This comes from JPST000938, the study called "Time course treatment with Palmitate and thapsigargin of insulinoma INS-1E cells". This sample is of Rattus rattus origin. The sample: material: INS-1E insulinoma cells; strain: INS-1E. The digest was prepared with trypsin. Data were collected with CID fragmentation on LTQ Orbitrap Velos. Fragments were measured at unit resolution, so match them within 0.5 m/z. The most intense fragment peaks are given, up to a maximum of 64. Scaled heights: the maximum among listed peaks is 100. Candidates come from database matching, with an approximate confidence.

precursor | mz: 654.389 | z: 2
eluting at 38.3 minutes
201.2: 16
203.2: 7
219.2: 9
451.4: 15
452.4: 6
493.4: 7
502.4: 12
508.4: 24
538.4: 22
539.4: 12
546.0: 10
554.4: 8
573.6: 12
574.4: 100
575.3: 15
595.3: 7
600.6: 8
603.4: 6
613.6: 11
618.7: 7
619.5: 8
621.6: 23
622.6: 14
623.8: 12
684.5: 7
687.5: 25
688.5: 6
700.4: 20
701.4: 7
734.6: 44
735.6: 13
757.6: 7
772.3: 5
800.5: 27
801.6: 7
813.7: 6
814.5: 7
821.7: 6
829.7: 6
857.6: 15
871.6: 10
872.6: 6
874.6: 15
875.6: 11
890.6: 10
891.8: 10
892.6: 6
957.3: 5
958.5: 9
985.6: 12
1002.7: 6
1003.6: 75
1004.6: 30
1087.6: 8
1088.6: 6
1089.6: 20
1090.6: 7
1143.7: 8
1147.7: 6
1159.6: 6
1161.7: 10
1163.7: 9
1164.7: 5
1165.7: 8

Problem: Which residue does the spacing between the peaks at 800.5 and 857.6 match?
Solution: The spacing of 57.1 matches glycine (G), whose residue mass is 57.0.

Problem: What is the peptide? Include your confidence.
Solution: [Acetyl]-FNIRNIGK[iTRAQ8plex] (prob. 0.99)

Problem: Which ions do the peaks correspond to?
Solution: 451.4 = y1 | 508.4 = y2 | 621.6 = y3 | 735.6 = y4 | 687.5 = b5 | 800.5 = b6 | 857.6 = b7 | 603.4 = y3-18 | 452.4 = y1 isotope | 688.5 = b5 isotope | 801.6 = b6 isotope